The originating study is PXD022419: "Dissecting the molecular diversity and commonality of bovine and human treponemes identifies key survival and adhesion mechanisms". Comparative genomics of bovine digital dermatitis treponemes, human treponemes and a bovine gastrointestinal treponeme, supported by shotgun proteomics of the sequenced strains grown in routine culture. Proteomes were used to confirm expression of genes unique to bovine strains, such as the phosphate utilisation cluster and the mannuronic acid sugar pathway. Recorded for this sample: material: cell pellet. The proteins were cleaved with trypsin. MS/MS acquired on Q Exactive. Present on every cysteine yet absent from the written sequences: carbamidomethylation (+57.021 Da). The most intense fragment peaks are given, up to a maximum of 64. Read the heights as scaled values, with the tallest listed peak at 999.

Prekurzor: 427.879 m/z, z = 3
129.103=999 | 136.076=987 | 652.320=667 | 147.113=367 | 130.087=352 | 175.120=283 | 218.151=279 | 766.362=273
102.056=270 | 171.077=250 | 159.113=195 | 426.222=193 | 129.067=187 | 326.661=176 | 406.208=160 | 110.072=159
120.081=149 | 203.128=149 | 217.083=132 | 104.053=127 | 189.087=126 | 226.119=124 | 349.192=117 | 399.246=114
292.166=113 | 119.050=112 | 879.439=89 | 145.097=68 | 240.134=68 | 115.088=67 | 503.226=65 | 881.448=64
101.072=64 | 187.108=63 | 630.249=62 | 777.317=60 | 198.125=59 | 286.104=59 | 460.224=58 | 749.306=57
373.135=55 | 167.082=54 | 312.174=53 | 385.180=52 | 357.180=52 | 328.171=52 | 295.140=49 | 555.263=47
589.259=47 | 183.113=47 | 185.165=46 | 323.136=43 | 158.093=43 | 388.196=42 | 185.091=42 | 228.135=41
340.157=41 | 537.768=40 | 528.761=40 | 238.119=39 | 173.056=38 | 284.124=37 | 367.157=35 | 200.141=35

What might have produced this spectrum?
TDSVINPENHR (confidence 0.99)

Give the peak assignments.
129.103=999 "unassigned" | 136.076=987 "unassigned" | 652.320=667 "y5" | 147.113=367 "unassigned" | 130.087=352 "unassigned" | 175.120=283 "y1" | 218.151=279 "unassigned" | 766.362=273 "y6"
102.056=270 "immonium E" | 171.077=250 "unassigned" | 159.113=195 "unassigned" | 426.222=193 "y3" | 129.067=187 "unassigned" | 326.661=176 "y5(2+)" | 406.208=160 "unassigned" | 110.072=159 "immonium H"
120.081=149 "unassigned" | 203.128=149 "unassigned" | 217.083=132 "b2" | 104.053=127 "unassigned" | 189.087=126 "a2" | 226.119=124 "unassigned" | 349.192=117 "unassigned" | 399.246=114 "unassigned"
292.166=113 "unassigned" | 119.050=112 "unassigned" | 879.439=89 "y7" | 145.097=68 "unassigned" | 240.134=68 "unassigned" | 115.088=67 "unassigned" | 503.226=65 "unassigned" | 881.448=64 "unassigned"
101.072=64 "unassigned" | 187.108=63 "unassigned" | 630.249=62 "unassigned" | 777.317=60 "unassigned" | 198.125=59 "unassigned" | 286.104=59 "b3-18" | 460.224=58 "unassigned" | 749.306=57 "unassigned"
373.135=55 "unassigned" | 167.082=54 "unassigned" | 312.174=53 "y2" | 385.180=52 "unassigned" | 357.180=52 "unassigned" | 328.171=52 "unassigned" | 295.140=49 "unassigned" | 555.263=47 "y4"
589.259=47 "unassigned" | 183.113=47 "unassigned" | 185.165=46 "unassigned" | 323.136=43 "unassigned" | 158.093=43 "y1-17" | 388.196=42 "unassigned" | 185.091=42 "unassigned" | 228.135=41 "unassigned"
340.157=41 "unassigned" | 537.768=40 "unassigned" | 528.761=40 "unassigned" | 238.119=39 "unassigned" | 173.056=38 "unassigned" | 284.124=37 "unassigned" | 367.157=35 "unassigned" | 200.141=35 "unassigned"

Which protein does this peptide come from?
DNA 3'-5' helicase (FUT82_04030, A0AAE6IS36, Treponema phagedenis), residues 1086 to 1096; number of other genes with the same peptide: 1.

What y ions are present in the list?
y1, y2, y3, y4, y5, y6 and y7.

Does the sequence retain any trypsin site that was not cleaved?
Count: 0.

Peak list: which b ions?
b2.